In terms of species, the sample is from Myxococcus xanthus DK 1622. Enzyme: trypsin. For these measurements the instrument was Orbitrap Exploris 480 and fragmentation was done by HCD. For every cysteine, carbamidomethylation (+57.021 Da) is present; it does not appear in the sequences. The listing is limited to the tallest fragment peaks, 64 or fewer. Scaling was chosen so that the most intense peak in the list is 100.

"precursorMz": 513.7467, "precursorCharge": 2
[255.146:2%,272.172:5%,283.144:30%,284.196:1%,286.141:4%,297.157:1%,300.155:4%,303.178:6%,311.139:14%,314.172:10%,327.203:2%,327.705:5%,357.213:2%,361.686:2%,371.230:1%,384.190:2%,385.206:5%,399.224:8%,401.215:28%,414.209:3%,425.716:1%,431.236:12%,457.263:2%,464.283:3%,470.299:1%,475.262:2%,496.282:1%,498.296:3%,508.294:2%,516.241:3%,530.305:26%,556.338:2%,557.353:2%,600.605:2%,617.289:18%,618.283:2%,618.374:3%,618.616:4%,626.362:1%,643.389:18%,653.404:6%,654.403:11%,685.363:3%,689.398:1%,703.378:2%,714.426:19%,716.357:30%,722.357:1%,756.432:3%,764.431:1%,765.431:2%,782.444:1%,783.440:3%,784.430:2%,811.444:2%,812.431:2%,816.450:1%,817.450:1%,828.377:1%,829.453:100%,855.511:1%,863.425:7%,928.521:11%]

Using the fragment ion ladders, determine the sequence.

Since the precursor at m/z 513.7467 has charge 2+, its neutral mass is 1025.479 Da.

Starting from water plus a proton (19.018), the y series reads from the C-terminus:
y? 401.215: +382.197 = a stretch of undetermined residues
y? 516.241: +115.026 = D
y? 617.289: +101.048 = T
y? 716.357: +99.068 = V
y? 863.425: +147.068 = F
Last y ion to whole peptide (MH+): 163.06 = Y

Together the steps give YFVTD[gap 382.197], with each open stretch written as its mass.

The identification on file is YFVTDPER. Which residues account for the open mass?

382.197: PER, 382.196 by calculation
The peptide's calculated mass is 1025.482 Da.

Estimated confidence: confident, 98%
Peaks accounted for: 401.215 y3 | 516.241 y4 | 617.289 y5 | 716.357 y6 | 863.425 y7 | 311.139 b2 | 384.190 y3-NH3 | 283.144 a2